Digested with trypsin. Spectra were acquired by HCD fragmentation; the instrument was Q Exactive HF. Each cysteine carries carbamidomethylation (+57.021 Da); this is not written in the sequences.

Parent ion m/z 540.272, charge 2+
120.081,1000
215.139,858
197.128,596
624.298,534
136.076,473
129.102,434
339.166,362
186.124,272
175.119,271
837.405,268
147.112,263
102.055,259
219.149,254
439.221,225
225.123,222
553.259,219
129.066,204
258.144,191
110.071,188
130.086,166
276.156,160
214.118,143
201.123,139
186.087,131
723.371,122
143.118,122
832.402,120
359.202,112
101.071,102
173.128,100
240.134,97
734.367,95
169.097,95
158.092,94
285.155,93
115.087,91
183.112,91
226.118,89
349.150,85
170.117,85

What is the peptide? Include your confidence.
EINVANYEK
Posterior probability: 0.99

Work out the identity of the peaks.
215.139 (a2), 624.298 (y5), 136.076 (Imm-Y), 129.102 (y1-18), 339.166 (b3-18), 186.124 (int. NV-28), 837.405 (y7), 147.112 (y1), 102.055 (a1), 439.221 (y3), 225.123 (b2-18), 553.259 (y4), 258.144 (y2-18), 130.086 (y1-17), 276.156 (y2), 214.118 (int. NV), 186.087 (int. AN), 723.371 (y6), 158.092 (int. AN-28), 285.155 (int. NVA), 349.150 (int. ANY)

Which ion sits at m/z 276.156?
The signal at m/z 276.156 corresponds to y2, namely the last 2 residues (EK), charge 1+.

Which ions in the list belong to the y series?
y1, y2, y3, y4, y5, y6 and y7.